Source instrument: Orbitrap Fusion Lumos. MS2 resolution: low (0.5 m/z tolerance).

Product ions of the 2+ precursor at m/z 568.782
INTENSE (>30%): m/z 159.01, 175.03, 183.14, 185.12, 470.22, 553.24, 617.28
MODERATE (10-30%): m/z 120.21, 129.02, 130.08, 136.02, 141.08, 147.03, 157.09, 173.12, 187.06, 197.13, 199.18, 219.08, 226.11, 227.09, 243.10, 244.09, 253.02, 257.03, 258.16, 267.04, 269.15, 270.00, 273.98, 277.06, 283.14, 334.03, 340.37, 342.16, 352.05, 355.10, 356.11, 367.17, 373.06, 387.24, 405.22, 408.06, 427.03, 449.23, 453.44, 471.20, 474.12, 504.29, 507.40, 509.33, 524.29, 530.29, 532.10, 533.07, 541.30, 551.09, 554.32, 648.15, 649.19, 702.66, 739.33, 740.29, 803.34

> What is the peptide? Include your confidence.
1. ADFWM(ox)PVVR, 99%

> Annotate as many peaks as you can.
175.03 = y1; 273.98 = y2; 373.06 = y3; 470.22 = y4; 617.28 = y5; 803.34 = y6; 187.06 = b2; 334.03 = b3; 356.11 = y3-NH3; 649.19 = b5-H2O; 471.20 = y4 13C

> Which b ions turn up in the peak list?
b2 and b3.

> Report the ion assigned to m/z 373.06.
Assignment for m/z 373.06: y3, i.e. the last 3 residues (VVR), charge 1+.